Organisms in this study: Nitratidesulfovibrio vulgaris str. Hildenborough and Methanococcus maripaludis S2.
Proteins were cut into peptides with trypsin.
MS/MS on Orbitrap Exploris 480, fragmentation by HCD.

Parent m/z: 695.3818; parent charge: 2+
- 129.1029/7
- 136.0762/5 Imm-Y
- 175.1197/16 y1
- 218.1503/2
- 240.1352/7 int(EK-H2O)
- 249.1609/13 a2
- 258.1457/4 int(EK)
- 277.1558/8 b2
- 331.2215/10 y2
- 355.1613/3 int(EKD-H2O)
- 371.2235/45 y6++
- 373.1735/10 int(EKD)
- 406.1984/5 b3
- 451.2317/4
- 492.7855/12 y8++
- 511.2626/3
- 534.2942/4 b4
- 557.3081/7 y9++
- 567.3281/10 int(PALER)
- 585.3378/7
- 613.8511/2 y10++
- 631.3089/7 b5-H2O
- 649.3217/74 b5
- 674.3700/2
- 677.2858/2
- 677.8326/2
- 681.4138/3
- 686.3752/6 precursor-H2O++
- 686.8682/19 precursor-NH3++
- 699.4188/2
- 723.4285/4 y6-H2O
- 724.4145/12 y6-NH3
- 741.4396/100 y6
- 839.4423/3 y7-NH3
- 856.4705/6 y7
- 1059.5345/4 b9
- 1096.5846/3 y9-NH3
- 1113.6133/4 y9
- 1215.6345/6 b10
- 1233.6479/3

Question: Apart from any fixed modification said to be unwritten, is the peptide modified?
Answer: The answer is no.

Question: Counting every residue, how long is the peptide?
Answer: A total of 11 residues.

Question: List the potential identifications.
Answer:
1. YIEKDPALERR 99%